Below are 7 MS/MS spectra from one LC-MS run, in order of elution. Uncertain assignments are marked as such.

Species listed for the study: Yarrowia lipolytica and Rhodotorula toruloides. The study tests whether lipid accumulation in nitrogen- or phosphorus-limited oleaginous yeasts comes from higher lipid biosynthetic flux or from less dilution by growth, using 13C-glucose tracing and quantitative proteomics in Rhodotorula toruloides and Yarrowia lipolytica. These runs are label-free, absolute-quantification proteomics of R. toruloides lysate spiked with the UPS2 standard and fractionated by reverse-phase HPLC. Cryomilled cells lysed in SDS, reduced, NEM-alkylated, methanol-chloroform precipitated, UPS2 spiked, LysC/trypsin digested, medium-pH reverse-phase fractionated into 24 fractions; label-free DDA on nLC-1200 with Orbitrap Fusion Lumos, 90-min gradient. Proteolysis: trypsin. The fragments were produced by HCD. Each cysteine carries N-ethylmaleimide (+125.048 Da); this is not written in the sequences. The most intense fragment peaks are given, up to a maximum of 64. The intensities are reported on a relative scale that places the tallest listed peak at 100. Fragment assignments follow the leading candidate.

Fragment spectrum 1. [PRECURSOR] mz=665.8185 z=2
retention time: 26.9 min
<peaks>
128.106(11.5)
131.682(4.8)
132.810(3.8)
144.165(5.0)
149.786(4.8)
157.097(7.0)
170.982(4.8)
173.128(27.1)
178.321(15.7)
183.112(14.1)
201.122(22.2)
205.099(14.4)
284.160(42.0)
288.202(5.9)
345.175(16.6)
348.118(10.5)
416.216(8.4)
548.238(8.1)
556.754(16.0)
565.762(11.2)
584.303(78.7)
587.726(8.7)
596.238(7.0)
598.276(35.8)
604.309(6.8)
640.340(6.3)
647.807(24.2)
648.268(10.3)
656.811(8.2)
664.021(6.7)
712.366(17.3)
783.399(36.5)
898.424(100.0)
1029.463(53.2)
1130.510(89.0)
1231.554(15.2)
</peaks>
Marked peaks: 173.128 a2; 183.112 b2-H2O; 201.122 b2; 284.160 b3-H2O; 345.175 y3; 416.216 y4; 548.238 b5; 556.754 y11-H2O 2+; 565.762 y11 2+; 584.303 y6; 656.811 prec-H2O 2+; 712.366 y7; 783.399 y8; 898.424 y9; 1029.463 y10; 1130.510 y11; 1231.554 y12
Top hit: VTTMDAQPAAT[-18.0106]DK
Confidence: 0.50
Runners-up: VTTMDAQPAATD[-18.0106]K, 0.40

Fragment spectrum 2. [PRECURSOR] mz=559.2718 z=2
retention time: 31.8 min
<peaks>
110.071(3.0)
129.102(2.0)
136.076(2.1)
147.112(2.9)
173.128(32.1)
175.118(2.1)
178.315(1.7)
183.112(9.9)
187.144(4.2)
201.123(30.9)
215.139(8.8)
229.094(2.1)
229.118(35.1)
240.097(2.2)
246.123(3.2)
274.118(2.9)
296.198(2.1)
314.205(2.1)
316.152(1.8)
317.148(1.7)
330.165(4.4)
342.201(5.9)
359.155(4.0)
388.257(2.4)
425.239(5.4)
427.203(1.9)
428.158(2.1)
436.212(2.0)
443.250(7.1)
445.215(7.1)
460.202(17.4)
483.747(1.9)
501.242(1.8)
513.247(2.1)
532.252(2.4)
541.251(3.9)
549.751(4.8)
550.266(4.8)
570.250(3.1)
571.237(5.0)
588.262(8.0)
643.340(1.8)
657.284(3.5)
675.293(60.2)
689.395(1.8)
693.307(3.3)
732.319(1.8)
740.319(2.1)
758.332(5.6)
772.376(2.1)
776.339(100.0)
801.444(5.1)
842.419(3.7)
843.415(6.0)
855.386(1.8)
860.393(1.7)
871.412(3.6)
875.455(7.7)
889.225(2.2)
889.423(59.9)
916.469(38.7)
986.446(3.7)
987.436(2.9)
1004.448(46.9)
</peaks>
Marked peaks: 129.102 y1-H2O; 147.112 y1; 187.144 int(IT-CO); 201.123 a2; 215.139 int(IT); 229.118 b2; 314.205 a3; 330.165 int(DIT); 342.201 b3; 359.155 y3; 425.239 b4-H2O; 436.212 y8-H2O 2+; 443.250 b4; 445.215 y8 2+; 460.202 y4; 550.266 prec-H2O 2+; 570.250 y5-H2O; 571.237 y5-NH3; 588.262 y5; 657.284 y6-H2O; 675.293 y6; 758.332 y7-H2O; 776.339 y7; 871.412 y8-H2O; 889.423 y8; 986.446 y9-H2O; 1004.448 y9
Top hit: LDITSQTD[-18.0106]DK
Confidence: 0.40
Runners-up: LDITSQTDD[-18.0106]K, 0.40; LDITSQT[-18.0106]DDK, 0.10

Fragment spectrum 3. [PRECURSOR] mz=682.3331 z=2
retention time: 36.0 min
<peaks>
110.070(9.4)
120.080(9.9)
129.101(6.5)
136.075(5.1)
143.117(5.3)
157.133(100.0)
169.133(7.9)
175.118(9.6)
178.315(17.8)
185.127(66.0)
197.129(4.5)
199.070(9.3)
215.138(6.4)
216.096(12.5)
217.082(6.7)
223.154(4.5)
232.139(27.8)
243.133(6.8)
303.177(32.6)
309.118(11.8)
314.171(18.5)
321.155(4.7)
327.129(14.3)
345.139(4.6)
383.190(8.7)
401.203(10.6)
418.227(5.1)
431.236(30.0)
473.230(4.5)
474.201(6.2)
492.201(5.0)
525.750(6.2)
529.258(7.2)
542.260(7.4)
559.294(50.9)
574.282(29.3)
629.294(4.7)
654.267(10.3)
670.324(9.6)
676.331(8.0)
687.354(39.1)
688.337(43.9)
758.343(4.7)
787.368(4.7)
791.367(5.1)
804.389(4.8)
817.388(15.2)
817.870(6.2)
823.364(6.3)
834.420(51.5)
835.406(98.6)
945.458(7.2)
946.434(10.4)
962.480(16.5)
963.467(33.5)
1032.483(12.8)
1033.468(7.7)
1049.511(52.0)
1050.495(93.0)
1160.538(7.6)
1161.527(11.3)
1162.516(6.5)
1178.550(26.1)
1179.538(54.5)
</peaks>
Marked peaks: 120.080 Imm-F; 157.133 a2; 175.118 y1; 185.127 b2; 199.070 int(ES-H2O); 215.138 int(LE-CO); 216.096 int(SQ); 217.082 int(ES); 232.139 y2; 243.133 int(LE); 303.177 y3; 314.171 b3; 327.129 int(ESQ-H2O); 345.139 int(ESQ); 383.190 b4-H2O; 401.203 b4; 431.236 y4; 525.750 y9 2+; 529.258 b5; 559.294 y5; 676.331 b6; 688.337 y6; 787.368 b7-H2O; 835.406 y7; 946.434 y8-NH3; 963.467 y8; 1032.483 y9-H2O; 1033.468 y9-NH3; 1050.495 y9; 1161.527 y10-H2O; 1162.516 y10-NH3; 1179.538 y10
Top hit: ALESQFQ[+0.9840]QQAGR
Confidence: 0.95
Theoretical neutral mass: 1362.6528 Da
Share of listed intensity explained: 67%
Cleavages seen: 10 of 11

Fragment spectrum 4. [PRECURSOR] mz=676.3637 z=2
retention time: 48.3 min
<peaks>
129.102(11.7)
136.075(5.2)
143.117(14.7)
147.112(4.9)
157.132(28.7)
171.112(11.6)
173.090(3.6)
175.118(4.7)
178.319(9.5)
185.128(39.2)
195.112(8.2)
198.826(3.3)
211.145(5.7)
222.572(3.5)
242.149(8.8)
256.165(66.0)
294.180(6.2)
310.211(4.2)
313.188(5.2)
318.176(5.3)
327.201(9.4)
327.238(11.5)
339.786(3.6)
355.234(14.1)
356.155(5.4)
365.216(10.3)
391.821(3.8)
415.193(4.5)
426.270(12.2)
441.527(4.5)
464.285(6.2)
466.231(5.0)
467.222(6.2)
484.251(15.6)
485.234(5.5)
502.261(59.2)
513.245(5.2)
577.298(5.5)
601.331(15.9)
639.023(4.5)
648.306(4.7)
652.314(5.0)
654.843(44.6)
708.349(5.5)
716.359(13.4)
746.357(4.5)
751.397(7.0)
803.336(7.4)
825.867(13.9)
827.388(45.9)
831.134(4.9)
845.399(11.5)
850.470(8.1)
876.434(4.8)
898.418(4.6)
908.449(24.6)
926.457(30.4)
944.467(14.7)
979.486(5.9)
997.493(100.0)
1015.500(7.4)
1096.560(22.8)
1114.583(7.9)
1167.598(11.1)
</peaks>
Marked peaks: 129.102 y1-H2O; 143.117 int(AV-CO); 147.112 y1; 157.132 a2; 171.112 int(AV); 185.128 b2; 242.149 int(AVA); 256.165 b3; 318.176 y3; 327.238 a4; 355.234 b4; 356.155 int(PSGN); 426.270 b5; 484.251 y5-H2O; 485.234 y5-NH3; 502.261 y5; 601.331 y6; 716.359 y7; 751.397 b8; 827.388 y8; 850.470 b9; 908.449 y9-H2O; 926.457 y9; 979.486 y10-H2O; 997.493 y10; 1096.560 y11; 1167.598 y12
Top hit: ALAVAVE[-18.0106]DVPSGNK
Confidence: 0.85
Theoretical neutral mass: 1350.7143 Da
Share of listed intensity explained: 69%
Cleavages seen: 10 of 13

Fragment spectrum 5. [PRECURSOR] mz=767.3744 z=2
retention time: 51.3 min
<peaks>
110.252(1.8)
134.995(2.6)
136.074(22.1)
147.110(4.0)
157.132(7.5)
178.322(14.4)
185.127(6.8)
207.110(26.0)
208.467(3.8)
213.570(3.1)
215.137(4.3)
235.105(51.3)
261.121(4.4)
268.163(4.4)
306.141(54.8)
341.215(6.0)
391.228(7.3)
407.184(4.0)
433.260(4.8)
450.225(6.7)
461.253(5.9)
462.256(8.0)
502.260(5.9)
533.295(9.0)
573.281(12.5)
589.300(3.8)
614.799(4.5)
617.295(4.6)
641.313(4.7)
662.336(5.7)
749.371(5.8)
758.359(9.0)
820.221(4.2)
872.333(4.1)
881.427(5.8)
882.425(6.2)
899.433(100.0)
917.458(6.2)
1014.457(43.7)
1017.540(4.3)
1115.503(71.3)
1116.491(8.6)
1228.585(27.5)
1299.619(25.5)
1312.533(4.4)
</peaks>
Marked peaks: none made
Top hit: unknown

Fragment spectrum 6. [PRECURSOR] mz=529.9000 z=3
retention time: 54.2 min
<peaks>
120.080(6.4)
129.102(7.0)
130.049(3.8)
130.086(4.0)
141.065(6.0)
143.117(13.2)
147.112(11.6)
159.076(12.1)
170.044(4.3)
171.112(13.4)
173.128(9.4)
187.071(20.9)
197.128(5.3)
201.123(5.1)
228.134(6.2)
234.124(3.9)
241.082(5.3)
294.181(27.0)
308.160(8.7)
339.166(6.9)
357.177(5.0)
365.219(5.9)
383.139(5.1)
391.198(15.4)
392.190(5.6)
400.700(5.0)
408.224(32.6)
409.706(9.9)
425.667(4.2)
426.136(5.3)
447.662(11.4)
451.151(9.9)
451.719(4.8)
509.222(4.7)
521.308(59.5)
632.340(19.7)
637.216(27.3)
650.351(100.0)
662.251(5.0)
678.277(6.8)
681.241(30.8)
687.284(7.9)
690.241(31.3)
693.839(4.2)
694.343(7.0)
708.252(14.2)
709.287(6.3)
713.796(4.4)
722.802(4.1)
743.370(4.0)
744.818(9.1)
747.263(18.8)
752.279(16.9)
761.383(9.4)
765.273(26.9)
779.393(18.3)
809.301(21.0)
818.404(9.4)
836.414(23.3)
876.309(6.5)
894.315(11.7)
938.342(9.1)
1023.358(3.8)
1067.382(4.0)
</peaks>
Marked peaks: 120.080 Imm-F; 129.102 y1-H2O; 130.086 y1-NH3; 143.117 a2; 147.112 y1; 159.076 int(GE-CO); 171.112 b2; 173.128 int(TV-CO); 187.071 int(GE); 201.123 int(TV); 228.134 int(LN); 294.181 y2; 339.166 int(ELN-H2O); 357.177 int(ELN); 391.198 y3-NH3; 408.224 y3; 409.706 y7-H2O 2+; 521.308 y4; 632.340 y5-H2O; 650.351 y5; 681.241 b7; 709.287 y13 2+; 744.818 y14 2+; 752.279 b8; 761.383 y6-H2O; 779.393 y6; 809.301 b9; 818.404 y7-H2O; 836.414 y7; 938.342 b10; 1067.382 b11
Top hit: VAATVEGAGEELNFK + an iron(III) ion in place of three protons (+52.911 Da) (site open)
Confidence: 0.90
Protein: BY PROTMAP: gi|472586193|gb|EMS23721.1| elongation factor 3 [Rhodosporidium toruloides NP11] gi|647397721|emb|CDR40957.1| RHTO0S05e09714g1_1 [Rhodosporidium toruloides] (FGENESH: predicted gene_12.262, A0A0K3CSR9)

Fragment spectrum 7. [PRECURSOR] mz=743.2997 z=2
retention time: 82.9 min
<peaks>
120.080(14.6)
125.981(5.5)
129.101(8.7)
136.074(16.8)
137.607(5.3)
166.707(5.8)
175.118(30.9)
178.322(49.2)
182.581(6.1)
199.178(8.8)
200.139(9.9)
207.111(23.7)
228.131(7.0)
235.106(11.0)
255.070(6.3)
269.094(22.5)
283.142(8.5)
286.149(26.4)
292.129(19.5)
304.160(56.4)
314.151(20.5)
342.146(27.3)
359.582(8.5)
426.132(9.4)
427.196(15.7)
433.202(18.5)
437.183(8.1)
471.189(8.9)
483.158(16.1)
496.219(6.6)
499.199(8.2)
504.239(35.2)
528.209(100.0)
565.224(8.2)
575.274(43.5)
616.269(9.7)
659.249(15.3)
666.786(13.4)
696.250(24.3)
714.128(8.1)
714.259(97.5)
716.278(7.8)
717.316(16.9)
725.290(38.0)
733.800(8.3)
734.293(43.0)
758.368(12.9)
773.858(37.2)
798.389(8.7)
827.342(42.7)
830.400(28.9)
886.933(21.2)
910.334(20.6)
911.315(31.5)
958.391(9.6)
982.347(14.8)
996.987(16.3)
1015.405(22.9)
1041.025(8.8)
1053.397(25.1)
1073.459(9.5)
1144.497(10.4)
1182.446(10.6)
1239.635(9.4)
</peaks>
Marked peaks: 175.118 y1; 286.149 y2-H2O; 304.160 y2; 314.151 a2; 342.146 b2; 433.202 y3; 471.189 b3; 499.199 y9-H2O 2+; 504.239 y4; 528.209 b4; 575.274 y5; 659.249 b5; 696.250 y6-H2O; 714.259 y6; 734.293 prec-H2O 2+; 827.342 y7; 911.315 b7; 958.391 y8; 982.347 b8; 1015.405 y9; 1053.397 b9
Top hit: CIEGMIDAAEER with an aluminium ion in place of three protons (+23.958 Da) (unlocalised)
Confidence: 0.90